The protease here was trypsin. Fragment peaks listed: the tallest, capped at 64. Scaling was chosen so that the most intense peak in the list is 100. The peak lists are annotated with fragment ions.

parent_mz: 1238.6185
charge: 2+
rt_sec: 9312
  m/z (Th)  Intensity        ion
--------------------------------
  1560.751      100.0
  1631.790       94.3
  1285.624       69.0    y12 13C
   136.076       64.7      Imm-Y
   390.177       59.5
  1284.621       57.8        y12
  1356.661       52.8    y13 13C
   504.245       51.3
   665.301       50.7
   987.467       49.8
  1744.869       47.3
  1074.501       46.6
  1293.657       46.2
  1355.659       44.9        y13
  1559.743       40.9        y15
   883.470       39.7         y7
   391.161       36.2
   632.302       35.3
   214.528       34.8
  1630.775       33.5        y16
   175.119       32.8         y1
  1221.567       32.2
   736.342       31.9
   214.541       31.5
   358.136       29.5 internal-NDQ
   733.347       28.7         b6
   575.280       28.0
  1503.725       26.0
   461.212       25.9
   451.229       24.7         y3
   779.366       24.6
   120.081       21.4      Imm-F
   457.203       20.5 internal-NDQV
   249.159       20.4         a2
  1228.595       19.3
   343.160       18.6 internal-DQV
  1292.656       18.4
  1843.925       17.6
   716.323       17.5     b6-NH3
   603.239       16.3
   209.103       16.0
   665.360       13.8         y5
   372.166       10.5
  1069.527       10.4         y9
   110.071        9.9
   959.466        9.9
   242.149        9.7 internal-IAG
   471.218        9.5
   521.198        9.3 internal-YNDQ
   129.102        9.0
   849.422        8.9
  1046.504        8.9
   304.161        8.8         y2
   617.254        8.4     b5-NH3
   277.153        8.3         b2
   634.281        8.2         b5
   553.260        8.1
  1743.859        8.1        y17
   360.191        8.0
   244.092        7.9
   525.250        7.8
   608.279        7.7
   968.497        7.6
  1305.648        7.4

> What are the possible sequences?
LYNDQVIAGFAGGTADAFTLFER [0.90]

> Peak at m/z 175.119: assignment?
The signal at m/z 175.119 corresponds to y1, namely the last residue (R), charge 1+.

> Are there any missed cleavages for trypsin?
There are none.

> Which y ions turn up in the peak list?
y1, y2, y3, y5, y7, y9, y12, y13, y15, y16 and y17.

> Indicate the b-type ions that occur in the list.
b2, b5 and b6.